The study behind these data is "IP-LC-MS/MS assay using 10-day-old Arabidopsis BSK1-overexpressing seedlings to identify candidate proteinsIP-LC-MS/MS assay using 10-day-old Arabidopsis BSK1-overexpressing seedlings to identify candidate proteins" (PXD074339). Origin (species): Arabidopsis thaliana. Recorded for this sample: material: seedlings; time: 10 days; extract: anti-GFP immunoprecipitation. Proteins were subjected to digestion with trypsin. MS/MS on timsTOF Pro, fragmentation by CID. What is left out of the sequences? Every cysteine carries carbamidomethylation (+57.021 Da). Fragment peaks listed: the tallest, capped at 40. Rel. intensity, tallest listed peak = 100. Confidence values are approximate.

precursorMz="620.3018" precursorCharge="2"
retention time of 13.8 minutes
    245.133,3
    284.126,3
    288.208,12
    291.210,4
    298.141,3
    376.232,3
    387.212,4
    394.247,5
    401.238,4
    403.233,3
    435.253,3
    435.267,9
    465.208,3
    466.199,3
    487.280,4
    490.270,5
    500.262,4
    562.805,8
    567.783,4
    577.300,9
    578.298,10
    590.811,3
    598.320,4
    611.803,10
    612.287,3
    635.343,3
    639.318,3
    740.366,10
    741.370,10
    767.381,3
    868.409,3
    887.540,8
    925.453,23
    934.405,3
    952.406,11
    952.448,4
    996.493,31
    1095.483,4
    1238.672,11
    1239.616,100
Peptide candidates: {"DKAGQYSSDLR": 0.99}
Theoretical neutral mass: 1238.5891 Da; Mass error: -0.1 ppm; Bonds covered: 9 of 10; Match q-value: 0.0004; Precursor neutral mass: 1238.589 Da; Specificity: one end was not made by the enzyme; Residues whose order the peaks leave open: L10-R11
Peak annotations:
    245.133,3 = ?
    284.126,3 = ?
    288.208,12 = y2
    291.210,4 = ?
    298.141,3 = b3-NH3
    376.232,3 = ?
    387.212,4 = ?
    394.247,5 = ?
    401.238,4 = ?
    403.233,3 = y3
    435.253,3 = ?
    435.267,9 = ?
    465.208,3 = ?
    466.199,3 = internal QYSS
    487.280,4 = ?
    490.270,5 = y4
    500.262,4 = b5
    562.805,8 = y10 2+
    567.783,4 = ?
    577.300,9 = y5
    578.298,10 = ?
    590.811,3 = ?
    598.320,4 = ?
    611.803,10 = p-NH3 2+
    612.287,3 = ?
    635.343,3 = ?
    639.318,3 = ?
    740.366,10 = y6
    741.370,10 = ?
    767.381,3 = ?
    868.409,3 = y7
    887.540,8 = ?
    925.453,23 = y8
    934.405,3 = b9-H2O
    952.406,11 = b9
    952.448,4 = ?
    996.493,31 = y9
    1095.483,4 = ?
    1238.672,11 = ?
    1239.616,100 = p